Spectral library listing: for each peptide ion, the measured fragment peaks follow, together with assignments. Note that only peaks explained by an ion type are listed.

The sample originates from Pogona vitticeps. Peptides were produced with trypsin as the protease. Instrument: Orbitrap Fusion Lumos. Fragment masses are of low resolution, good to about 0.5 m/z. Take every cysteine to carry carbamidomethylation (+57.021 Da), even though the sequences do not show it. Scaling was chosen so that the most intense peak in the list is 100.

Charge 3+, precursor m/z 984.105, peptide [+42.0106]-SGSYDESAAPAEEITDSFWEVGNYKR
```
256.06[10] (b_3-H2O+)
274.15[13] (b_3+)
419.19[12] (b_4-H2O+)
534.23[10] (b_5-H2O+)
552.25[8] (b_5+)
637.36[17] (y_5+)
681.31[7] (b_6+)
736.48[11] (y_6+)
750.33[8] (b_7-H2O+)
821.31[6] (b_8-H2O+)
865.48[14] (y_7+)
872.77[7] (y_14++)
937.12[9] (y_15++)
1012.28[13] (y_17-H2O++)
1021.22[100] (y_17++)
1047.72[6] (y_18-H2O++)
1051.58[18] (y_8+)
1056.73[45] (y_18++)
1091.92[8] (y_19++)
1126.51[6] (y_20-H2O++)
1135.83[26] (y_20++)
1257.88[14] (y_22++)
1285.65[35] (y_10+)
1400.65[25] (y_11+)
1501.70[48] (y_12+)
1614.81[19] (y_13+)
1743.87[14] (y_14+)
1872.90[6] (y_15+)
```
Estimated confidence: 99%

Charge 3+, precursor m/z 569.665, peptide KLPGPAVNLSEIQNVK
```
242.23[14] (b_2+)
360.24[16] (y_3+)
446.07[15] (b_9++)
471.32[26] (y_4-NH3+)
488.36[27] (y_4+)
536.37[30] (a_6+)
564.39[46] (b_6+)
565.52[16] (b_6+ 13C)
601.48[54] (y_5+)
663.43[29] (b_7+)
730.50[46] (y_6+)
733.58[29] (y_14++)
777.50[60] (b_8+)
817.50[100] (y_7+)
930.48[20] (y_8+)
1044.59[21] (y_9+)
```
Estimated confidence: 99%

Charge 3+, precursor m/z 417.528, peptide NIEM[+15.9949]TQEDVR
```
175.14[69] (y_1+)
200.23[58] (a_2+)
374.02[100] (y_6++)
389.27[51] (y_3+)
```
Estimated confidence: 98%

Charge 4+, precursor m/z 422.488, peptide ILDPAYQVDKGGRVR
```
175.19[5] (y_1+)
199.24[15] (a_2+)
227.20[7] (b_2+)
336.96[34] (y_6++)
394.31[8] (y_7++)
443.91[21] (y_8++)
449.52[100] (y_12+++)
487.86[13] (y_13+++)
507.88[38] (y_9++)
589.55[79] (y_10++)
616.26[11] (y_11-H2O++ or y_11-NH3++)
625.11[62] (y_11++)
673.55[51] (y_12++)
```
Estimated confidence: 99%